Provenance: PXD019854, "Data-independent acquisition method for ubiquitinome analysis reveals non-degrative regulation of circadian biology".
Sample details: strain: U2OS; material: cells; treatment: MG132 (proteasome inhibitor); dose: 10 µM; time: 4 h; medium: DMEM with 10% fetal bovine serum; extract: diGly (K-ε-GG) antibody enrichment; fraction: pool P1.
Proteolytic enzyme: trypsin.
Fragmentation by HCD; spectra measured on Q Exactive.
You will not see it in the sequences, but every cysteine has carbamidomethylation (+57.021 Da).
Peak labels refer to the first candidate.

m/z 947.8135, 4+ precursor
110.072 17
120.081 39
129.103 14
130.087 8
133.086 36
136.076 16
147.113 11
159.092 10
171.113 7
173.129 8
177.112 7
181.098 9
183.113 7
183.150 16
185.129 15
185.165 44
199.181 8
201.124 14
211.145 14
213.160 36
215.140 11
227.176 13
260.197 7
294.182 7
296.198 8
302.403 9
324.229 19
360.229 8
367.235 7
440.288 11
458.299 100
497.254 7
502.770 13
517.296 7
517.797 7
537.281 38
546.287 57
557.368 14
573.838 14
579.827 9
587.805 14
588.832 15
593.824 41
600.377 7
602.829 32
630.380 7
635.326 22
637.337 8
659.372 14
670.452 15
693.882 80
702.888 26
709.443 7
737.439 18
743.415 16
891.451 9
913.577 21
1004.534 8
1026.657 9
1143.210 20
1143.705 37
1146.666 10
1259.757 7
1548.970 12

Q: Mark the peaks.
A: y1 +K 147.113, y2 +I 260.197, y4 +PT 458.299, y5 +V 557.368, y6 +L 670.452, y9 +GSV 913.577, y10 +L 1026.657, y15 1548.970, y21^2 1143.210, b2 +IV 213.160, b3 +F 360.229, b8 891.451, b9 +L 1004.534, b9^2 502.770, b10^2 +S 546.287, b11^2 +L 602.829, b12^2 +I 659.372, b13^2 +S 702.888, y1-H2O 129.103, y1-NH3 130.087, y4-H2O 440.288, b10-H2O^2 537.281, b11-H2O^2 593.824, b13-H2O^2 693.882, b14-H2O^2 743.415, a2 185.165, int LG 171.113, int LS-CO 173.129, int LS-H2O 183.113, int PL-CO 183.150, int LI-CO 199.181, int LS 201.124, int PL 211.145, int TI 215.140, int LI 227.176, int PLL 324.229, int PLLIY 600.377, int PLLIYH 737.439, H immonium 110.072, F immonium 120.081, Y immonium 136.076, y21^2+i 1143.705

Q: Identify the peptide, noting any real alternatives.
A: IVFAGHEHLSLISVPLLIYHPAQILLGSVLVPTIK
Match confidence: 0.99